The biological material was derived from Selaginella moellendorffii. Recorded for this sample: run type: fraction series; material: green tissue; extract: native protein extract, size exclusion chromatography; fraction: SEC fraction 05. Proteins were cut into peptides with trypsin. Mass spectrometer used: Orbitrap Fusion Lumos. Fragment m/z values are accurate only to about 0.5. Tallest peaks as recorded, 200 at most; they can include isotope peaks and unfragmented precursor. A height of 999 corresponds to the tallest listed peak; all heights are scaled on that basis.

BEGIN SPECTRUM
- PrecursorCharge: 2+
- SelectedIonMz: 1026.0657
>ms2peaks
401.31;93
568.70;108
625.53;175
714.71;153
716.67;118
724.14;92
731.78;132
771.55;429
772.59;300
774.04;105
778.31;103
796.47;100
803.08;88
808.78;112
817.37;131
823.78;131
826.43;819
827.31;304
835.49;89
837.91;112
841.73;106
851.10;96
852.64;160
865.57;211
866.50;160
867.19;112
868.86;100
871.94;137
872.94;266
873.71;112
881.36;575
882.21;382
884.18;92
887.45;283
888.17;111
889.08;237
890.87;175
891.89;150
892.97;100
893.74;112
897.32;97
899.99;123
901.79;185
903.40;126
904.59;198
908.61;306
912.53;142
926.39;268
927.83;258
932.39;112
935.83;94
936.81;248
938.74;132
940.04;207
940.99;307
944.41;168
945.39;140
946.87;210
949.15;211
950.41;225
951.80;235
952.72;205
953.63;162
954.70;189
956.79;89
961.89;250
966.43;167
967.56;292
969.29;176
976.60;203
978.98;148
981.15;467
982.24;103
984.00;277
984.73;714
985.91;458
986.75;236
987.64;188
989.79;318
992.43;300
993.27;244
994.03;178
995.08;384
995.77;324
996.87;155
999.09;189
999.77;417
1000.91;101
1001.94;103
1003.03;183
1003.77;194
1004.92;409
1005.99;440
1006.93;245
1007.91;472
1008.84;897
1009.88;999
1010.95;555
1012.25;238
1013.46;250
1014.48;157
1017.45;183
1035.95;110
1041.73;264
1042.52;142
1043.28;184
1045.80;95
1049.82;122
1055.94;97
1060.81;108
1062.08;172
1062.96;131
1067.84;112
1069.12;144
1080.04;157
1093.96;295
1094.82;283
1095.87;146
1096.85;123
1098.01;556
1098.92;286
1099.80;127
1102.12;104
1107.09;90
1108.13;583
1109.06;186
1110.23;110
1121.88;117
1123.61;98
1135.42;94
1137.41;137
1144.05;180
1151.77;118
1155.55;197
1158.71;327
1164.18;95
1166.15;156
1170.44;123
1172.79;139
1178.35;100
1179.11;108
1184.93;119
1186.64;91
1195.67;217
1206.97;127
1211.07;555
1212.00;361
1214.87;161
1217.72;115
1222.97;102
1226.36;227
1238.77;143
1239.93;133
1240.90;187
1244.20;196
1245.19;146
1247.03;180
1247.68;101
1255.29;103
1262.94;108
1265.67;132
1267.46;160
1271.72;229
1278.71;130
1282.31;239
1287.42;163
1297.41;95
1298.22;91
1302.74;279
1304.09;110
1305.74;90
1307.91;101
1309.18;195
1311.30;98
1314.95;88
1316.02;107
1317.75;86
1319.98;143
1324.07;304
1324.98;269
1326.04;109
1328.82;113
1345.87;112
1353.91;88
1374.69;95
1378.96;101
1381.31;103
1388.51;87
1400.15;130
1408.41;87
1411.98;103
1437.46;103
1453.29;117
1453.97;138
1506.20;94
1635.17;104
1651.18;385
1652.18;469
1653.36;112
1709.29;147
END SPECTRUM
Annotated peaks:
  401.31 b4
  714.71 y6
  771.55 y7
  826.43 y15^2
  841.73 b8
  954.70 b9
  984.73 y9
  985.91 y9 13C
  1017.45 parent-18^2
  1049.82 b10-18
  1067.84 b10
  1098.01 y10
  1098.92 y10 13C
  1211.07 y11
  1212.00 y11 13C
  1262.94 b12-18
  1319.98 b13-18
  1324.07 y12
  1324.98 y12 13C
  1651.18 y15
  1652.18 y15 13C
Rank 1: ATVEPTEIILNVGFSHPVK
Confidence: secure, 98%
Close rivals: n/a
Modifications: none
Elemental formula: C94H151N23O28
Monoisotopic mass: 2050.1099 Da
Mass error: +3.4 ppm
Explained intensity: 17%
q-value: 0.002
Measured neutral mass: 2050.117 Da